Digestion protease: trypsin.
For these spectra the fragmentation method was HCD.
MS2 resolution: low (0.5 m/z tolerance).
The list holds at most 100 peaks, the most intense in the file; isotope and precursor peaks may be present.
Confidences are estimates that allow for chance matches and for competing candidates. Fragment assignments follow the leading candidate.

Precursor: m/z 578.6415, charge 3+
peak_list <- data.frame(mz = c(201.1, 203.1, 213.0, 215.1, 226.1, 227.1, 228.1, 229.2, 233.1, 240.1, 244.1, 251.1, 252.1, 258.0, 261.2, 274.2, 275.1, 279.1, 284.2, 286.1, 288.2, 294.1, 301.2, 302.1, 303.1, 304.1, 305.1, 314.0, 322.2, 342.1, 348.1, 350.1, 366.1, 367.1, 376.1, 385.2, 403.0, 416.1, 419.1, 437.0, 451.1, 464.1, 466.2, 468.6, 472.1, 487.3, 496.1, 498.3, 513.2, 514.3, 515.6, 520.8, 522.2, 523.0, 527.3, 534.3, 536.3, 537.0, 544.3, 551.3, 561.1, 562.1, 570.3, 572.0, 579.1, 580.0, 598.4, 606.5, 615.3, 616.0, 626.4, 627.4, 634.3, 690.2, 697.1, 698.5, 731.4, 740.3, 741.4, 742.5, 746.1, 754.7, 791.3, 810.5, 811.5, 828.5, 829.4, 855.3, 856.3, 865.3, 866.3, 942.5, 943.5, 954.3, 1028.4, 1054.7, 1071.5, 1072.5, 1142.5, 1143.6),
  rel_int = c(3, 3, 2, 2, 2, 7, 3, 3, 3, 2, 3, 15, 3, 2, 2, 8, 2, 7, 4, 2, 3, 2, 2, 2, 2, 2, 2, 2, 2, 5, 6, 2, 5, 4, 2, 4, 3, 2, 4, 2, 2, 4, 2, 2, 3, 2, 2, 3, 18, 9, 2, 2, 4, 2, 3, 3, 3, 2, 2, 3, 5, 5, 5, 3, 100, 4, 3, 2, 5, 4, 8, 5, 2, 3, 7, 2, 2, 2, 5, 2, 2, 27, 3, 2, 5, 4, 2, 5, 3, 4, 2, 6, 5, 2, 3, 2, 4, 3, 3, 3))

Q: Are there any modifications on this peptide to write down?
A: No, there is none to report.

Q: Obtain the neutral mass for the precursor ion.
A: 1732.903 Da; that is (m/z − 1.00728) times 3.

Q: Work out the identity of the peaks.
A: 227.1 -> b2 | 286.1 -> y2-NH3 | 303.1 -> y2 | 342.1 -> b3 | 416.1 -> y3 | 513.2 -> y4 | 536.3 -> y9²⁺ | 572.0 -> y10²⁺ | 615.3 -> y11²⁺ | 626.4 -> y5 | 697.1 -> y12²⁺ | 741.4 -> y6 | 742.5 -> y6 isotope | 754.7 -> y13²⁺ | 828.5 -> y7 | 829.4 -> y7 isotope | 942.5 -> y8 | 1071.5 -> y9 | 1072.5 -> y9 isotope | 1142.5 -> y10 | 1143.6 -> y10 isotope

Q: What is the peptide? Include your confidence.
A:
  LIDYSAENSDLPLRK (secure, 99%)

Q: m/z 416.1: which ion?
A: Ion y3 is the peak at m/z 416.1: the last 3 residues (LRK), charge 1+.

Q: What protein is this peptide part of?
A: Uncharacterized HTH-type transcriptional regulator YisR (yisR, P40331), residues 142 to 156.